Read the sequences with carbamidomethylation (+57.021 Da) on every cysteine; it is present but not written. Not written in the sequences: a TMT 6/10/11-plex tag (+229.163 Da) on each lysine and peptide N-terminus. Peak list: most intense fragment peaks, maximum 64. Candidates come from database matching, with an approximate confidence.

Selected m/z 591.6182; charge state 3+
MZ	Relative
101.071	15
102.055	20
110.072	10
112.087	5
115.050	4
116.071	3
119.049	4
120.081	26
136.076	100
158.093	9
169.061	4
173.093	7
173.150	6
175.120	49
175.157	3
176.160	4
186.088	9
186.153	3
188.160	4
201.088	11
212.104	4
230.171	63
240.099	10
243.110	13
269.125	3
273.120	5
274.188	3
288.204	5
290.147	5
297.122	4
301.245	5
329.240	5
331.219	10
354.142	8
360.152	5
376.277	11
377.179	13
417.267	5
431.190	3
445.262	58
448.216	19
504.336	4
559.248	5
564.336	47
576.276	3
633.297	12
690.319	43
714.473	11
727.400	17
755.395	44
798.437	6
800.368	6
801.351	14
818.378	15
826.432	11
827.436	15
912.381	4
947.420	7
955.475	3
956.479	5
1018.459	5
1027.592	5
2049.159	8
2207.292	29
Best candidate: TNFYAEQGGQASDR
Confidence in the match: 0.99
Mods: only the fixed ones | Monoisotopic mass: 1771.8328 Da | Precursor mass error: -0.0 ppm | Intensity explained: 80% | Bonds covered: 12 of 13 | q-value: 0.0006 | Protein: Alanine--tRNA ligase, mitochondrial (AARS2, Q5JTZ9) | Neutral mass: 1771.833 Da | Residues whose order the peaks leave open: F3-Y4
Peak annotations:
  175.120 y1+
  290.147 y2+
  377.179 y3+
  448.216 y4+
  576.276 y5+
  633.297 y6+
  690.319 y7+
  818.378 y8+
  947.420 y9+
  1018.459 y10+
  331.219 b1+
  445.262 b2+
  755.395 b4+
  826.432 b5+
  955.475 b6+
  158.093 y1-NH3+
  273.120 y2-NH3+
  360.152 y3-NH3+
  431.190 y4-NH3+
  559.248 y5-NH3+
  800.368 y8-H2O+
  801.351 y8-NH3+
  417.267 a2+
  564.336 a3+
  727.400 a4+
  798.437 a5+
  115.050 int(GG)
  173.093 int(AE-CO)
  186.088 int(QG)
  201.088 int(AE)
  243.110 int(QGG)
  101.071 imm. Q
  102.055 imm. E
  112.087 imm. R-NH3
  120.081 imm. F
  136.076 imm. Y
  230.171 cleaved tag

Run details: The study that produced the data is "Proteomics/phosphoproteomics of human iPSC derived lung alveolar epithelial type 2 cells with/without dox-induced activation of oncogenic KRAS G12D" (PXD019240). Sample organism: Homo sapiens. Conditions of this sample: strain: iPSC line with NKX2-1 GFP and SFTPC tdTomato reporters; material: iPSC-derived alveolar epithelial type 2 cells; genotype: doxycycline-inducible KRAS G12D in AAVS1; extract: whole proteome; tmt mix: doxycycline vs vehicle. Proteolysis: trypsin. Mass spectrometer used: Q Exactive HF-X. Where isotope peaks gave a fragment's charge, it was converted to its singly charged m/z.